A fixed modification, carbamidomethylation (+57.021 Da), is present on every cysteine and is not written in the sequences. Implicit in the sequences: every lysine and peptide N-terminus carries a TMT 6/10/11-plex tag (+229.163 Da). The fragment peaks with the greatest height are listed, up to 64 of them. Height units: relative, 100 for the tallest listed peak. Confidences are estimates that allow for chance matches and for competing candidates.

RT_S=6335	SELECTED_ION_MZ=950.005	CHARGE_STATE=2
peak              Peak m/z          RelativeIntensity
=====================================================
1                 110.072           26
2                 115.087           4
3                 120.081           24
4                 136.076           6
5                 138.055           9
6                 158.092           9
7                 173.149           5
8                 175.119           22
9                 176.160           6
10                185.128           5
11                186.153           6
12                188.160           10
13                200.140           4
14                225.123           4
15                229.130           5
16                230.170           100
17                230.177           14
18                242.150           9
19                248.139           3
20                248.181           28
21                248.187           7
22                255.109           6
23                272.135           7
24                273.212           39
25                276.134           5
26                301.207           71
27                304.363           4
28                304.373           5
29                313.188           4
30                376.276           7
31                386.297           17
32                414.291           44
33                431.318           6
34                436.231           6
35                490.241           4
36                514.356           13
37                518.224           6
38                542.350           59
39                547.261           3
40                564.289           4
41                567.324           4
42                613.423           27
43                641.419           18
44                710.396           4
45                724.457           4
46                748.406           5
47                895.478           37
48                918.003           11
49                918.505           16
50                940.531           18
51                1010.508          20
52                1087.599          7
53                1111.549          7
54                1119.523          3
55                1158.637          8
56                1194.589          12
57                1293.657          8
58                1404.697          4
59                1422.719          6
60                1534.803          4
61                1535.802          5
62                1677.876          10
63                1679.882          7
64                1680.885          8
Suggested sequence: ALQVM[Oxidation]TDFAIQFNR
Match probability: 0.99
Alternative assignments: none
Elemental formula: C82[13C]4H136N21[15N]O24S
Calculated mass: 1897.9923 Da
Matched intensity: 75%
Backbone bonds with an ion: 11 of 13
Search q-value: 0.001
Protein: AP-1 complex subunit beta-1 (AP1B1, Q10567)
Residues: 755-768
Taxon: Homo sapiens
Neutral mass: 1897.995 Da
Residues whose order the peaks leave open: A9-I10, F12-N13
Matched peaks: 120.081 = imm F | 158.092 = y1-NH3+ | 175.119 = y1+ | 185.128 = int(AI) | 230.170 = intact tag | 242.150 = int(LQ) | 248.139 = int(QF-CO) | 272.135 = y2-NH3+ | 273.212 = a1+ | 276.134 = int(QF) | 301.207 = b1+ | 313.188 = int(AIQ) | 386.297 = a2+ | 414.291 = b2+ | 436.231 = y3+ | 514.356 = a3+ | 542.350 = b3+ | 547.261 = y4-NH3+ | 564.289 = y4+ | 613.423 = a4+ | 641.419 = b4+ | 724.457 = b5-CH4SO+ | 748.406 = y6+ | 895.478 = y7+ | 918.003 = p-CH4SO++ | 918.505 = p-CH4SO++ isotope | 940.531 = b7-CH4SO+ | 1010.508 = y8+ | 1087.599 = b8-CH4SO+ | 1111.549 = y9+ | 1158.637 = b9-CH4SO+ | 1194.589 = y10-CH4SO+ | 1293.657 = y11-CH4SO+ | 1534.803 = y13-CH4SO+ | 1535.802 = y13-CH4SO+ isotope

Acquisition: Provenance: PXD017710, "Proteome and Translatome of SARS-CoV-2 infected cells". The sample material stems from Homo sapiens. Conditions of this sample: run type: fraction series; material: cells; fraction: 8. Cleaved with trypsin. MS instrument: Q Exactive HF | fragmentation: HCD.